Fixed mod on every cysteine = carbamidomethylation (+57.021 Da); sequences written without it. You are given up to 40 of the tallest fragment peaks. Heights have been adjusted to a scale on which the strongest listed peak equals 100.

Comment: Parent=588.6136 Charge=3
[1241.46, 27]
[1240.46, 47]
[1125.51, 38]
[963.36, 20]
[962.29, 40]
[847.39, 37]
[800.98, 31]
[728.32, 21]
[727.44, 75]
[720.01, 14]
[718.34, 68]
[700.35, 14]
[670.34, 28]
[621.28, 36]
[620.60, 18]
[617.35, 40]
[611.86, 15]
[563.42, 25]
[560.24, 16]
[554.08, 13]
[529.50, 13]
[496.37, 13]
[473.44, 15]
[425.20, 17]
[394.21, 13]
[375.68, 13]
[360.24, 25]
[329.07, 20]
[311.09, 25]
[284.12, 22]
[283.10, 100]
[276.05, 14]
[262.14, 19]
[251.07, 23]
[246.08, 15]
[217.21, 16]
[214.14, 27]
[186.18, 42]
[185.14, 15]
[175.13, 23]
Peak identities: 175.13 -> y1 +R, 360.24 -> y3 +GK, 560.24 -> y5 +SI, 617.35 -> y6 +G, 718.34 -> y7 +T, 847.39 -> y8 +E, 962.29 -> y9 +D, 1125.51 -> y10 +Y, 563.42 -> y10 2+, 1240.46 -> y11 +D, 621.28 -> y11 2+, 670.34 -> y12 2+ +V, 727.44 -> y13 2+ +N, 800.98 -> y14 2+ +F, 311.09 -> b2 +YF, 425.20 -> b3 +N, 700.35 -> y7-H2O, 611.86 -> y11-H2O 2+, 283.10 -> a2, 963.36 -> y9 13C, 1241.46 -> y11 13C
Top candidate: YFNVDYDETGSIGKR
Confidence in the match: 99%
Modifications: none; Molecular formula: C78H114N20O27; Calculated mass: 1762.8162 Da; Error: +1.6 ppm; Matched intensity: 68%; Protein match: Glycine--tRNA ligase (glyQS, D6GQM0); Residues: 396-410; Observed mass: 1762.819 Da; Order not fixed by the main ion series: S11-I12, G13-K14

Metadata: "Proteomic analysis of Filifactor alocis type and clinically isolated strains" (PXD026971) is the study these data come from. The origin of the sample is Filifactor alocis. Experimental condition: material: cells; medium: fastidious anaerobe agar; time: 3 days; extract: tryptic digest (PreOmics iST). The enzyme used for digestion was trypsin. Setup: Orbitrap Fusion, HCD. Fragment m/z values are accurate only to about 0.5.